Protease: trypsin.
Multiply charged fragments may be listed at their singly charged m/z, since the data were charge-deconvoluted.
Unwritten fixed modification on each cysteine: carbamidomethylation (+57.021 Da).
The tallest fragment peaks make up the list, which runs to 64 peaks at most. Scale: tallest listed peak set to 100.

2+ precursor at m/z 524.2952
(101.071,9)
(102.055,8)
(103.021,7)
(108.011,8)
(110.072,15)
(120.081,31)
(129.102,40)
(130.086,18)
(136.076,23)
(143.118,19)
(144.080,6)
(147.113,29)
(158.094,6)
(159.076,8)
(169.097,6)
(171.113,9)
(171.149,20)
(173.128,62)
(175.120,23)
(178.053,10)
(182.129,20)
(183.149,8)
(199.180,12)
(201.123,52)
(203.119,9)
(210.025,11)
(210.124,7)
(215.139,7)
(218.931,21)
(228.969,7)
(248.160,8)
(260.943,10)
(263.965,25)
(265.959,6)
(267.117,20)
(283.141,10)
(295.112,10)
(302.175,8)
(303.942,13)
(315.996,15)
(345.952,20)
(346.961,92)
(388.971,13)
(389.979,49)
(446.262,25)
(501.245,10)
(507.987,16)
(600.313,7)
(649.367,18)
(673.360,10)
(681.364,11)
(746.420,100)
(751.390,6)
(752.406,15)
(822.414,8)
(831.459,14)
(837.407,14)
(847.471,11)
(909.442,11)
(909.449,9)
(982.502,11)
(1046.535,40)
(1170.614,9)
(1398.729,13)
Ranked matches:
  SLTPGQAFVK	fairly high, 90%
Modified residues: none
Calculated monoisotopic mass: 1046.5760 Da
Error: -0.2 ppm
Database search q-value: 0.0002
Measured neutral mass: 1046.576 Da
Stretches of unproven order: S1-L2, G5-V9
Fragment assignments:
m/z 147.11: y1 +K
m/z 649.37: y6
m/z 746.42: y7 +P
m/z 847.47: y8 +T
m/z 201.12: b2 +SL
m/z 302.18: b3 +T
m/z 129.10: y1-H2O
m/z 130.09: y1-NH3
m/z 173.13: a2
m/z 283.14: internal PGQ
m/z 501.25: internal PGQAF
m/z 600.31: internal PGQAFV
m/z 101.07: Q immonium
m/z 120.08: F immonium